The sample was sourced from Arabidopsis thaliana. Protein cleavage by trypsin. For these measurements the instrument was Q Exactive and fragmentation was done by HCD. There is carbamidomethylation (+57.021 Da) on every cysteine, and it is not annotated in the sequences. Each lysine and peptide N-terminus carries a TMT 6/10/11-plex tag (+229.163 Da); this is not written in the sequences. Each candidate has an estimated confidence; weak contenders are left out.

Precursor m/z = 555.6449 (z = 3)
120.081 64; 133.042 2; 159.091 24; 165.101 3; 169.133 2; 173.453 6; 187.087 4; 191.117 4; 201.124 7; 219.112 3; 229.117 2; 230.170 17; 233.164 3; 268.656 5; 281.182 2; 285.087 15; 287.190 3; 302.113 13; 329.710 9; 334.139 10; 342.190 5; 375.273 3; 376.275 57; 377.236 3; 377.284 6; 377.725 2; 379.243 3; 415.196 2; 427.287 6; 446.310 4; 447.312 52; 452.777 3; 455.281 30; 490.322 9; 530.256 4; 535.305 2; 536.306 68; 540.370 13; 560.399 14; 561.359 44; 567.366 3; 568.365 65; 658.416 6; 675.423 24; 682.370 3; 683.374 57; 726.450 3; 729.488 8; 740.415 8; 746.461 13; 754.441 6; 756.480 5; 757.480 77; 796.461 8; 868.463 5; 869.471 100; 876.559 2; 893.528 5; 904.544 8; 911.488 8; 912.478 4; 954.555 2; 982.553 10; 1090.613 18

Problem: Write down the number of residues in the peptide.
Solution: Number of residues: 10.

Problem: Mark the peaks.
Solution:
mz,ion
376.275,y1
536.306,y2
268.656,y2^2
683.374,y3
342.190,y3^2
796.461,y4
911.488,y5
287.190,b1
455.281,b3
568.365,b4
754.441,b5
869.471,b6
982.553,b7
427.287,a3
540.370,a4
726.450,a5
954.555,a7
201.124,int. DI-28
229.117,int. DI
302.113,int. WD
415.196,int. LWD
120.081,imm(F)
133.042,imm(C(cam))
159.091,imm(W)
230.170,whole tag

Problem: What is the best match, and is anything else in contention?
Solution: GPALWDIFCK (prob. 99%)